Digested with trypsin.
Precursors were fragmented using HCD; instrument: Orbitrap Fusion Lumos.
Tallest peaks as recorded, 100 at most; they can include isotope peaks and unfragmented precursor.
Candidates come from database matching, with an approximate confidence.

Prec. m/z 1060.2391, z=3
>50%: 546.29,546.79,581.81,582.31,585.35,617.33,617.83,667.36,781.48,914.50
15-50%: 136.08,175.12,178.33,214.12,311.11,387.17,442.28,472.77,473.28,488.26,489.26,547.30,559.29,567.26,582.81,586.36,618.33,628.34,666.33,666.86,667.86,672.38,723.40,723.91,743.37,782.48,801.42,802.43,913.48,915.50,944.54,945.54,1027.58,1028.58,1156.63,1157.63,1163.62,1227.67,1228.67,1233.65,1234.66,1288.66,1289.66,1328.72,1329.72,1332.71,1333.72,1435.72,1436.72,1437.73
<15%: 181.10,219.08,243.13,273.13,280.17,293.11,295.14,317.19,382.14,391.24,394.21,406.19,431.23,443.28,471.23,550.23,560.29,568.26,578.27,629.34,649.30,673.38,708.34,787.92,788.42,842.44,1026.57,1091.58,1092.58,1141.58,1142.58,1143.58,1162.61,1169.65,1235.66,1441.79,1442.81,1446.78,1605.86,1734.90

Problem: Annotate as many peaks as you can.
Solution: 781.48 (b7), 585.35 (b5), 914.50 (y9), 488.26 (y5), 944.54 (b8), 559.29 (y6), 1027.58 (y10), 801.42 (y8), 782.48 (b7 iso1), 1156.63 (y11), 1328.72 (y13), 1329.72 (y13 iso1), 1227.67 (y12), 672.38 (y7), 915.50 (y9 iso1), 1157.63 (y11 iso1), 1028.58 (y10 iso1), 136.08 (imm Y), 175.12 (y1), 1233.65 (b11), 586.36 (b5 iso1), 1228.67 (y12 iso1), 945.54 (b8 iso1), 1333.72 (b12 iso1), 802.43 (y8 iso1), 1332.71 (b12), 1288.66 (y24-H2O++), 489.26 (y5 iso1), 1234.66 (b11 iso1), 1163.62 (b10 iso1), 382.14 (YM[+15.9949]A internal), 1162.61 (b10), 1441.79 (y14), 317.19 (y3), 560.29 (y6 iso1), 1091.58 (b9), 673.38 (y7 iso1), 649.30 (PVYM[+15.9949]AA internal), 431.23 (y4), 471.23 (y5-NH3), 1169.65 (b11-CH4SO), 1092.58 (b9 iso1), 1235.66 (b11 iso2), 406.19 (LEY internal)

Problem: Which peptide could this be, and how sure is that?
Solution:
1. [+229.1629]-VGAGAPVYM[+15.9949]AAVLEYLTAEILELAGNAAR (99%)

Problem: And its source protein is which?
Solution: Histone H2A type 2-A (H2AC18, Q6FI13), residues 44 to 72 (shared; other genes: 1).